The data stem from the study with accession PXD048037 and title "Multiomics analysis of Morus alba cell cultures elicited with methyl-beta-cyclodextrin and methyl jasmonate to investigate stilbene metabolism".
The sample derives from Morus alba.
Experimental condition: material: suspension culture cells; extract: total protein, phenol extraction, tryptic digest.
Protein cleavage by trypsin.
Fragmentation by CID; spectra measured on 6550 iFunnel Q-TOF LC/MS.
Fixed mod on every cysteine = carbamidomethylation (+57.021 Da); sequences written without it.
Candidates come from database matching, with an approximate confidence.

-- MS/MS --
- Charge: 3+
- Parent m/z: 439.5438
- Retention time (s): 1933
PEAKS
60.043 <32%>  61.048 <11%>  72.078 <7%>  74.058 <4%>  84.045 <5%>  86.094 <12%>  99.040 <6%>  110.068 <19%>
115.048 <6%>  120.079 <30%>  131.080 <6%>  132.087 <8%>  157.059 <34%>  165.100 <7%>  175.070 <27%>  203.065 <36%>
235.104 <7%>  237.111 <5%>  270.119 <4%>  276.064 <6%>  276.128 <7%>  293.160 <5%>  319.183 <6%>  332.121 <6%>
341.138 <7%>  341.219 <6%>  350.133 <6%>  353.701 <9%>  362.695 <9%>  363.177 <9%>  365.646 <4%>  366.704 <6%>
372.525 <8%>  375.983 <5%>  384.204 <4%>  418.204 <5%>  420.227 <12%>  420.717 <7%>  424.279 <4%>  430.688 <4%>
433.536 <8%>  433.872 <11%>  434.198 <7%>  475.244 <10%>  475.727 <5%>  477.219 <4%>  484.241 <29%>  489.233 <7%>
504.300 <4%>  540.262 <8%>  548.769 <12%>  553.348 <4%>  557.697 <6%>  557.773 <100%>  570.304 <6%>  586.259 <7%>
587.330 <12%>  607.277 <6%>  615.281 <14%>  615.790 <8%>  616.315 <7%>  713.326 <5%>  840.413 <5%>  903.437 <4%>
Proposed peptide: SDFQDHPMLAR
Confidence: good
Not ruled out: n/a
PTMs: none | Chemical formula: C56H85N17O18S | Calculated monoisotopic mass: 1315.5979 Da | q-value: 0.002 | Source protein: Pre-mRNA-splicing factor SPF27-like protein (L484_017406, W9RFJ2) | Position in protein: 81-91 | Order not fixed by the main ion series: Q4-D5, P7-R11
Marked peaks: 60.04 (imm S), 84.05 (imm Q-NH3), 86.09 (imm L/I), 110.07 (imm H), 120.08 (imm F), 175.07 (a2), 203.07 (b2), 332.12 (b3-H2O), 350.13 (b3), 362.70 (y6^2+), 365.65 (b6^2+), 433.54 (precursor-H2O^3+), 433.87 (precursor-H2O^3+ isotope), 475.73 (y8-NH3^2+), 484.24 (y8^2+), 548.77 (y9-H2O^2+), 557.77 (y9^2+), 570.30 (y5-NH3), 587.33 (y5), 615.28 (y10^2+)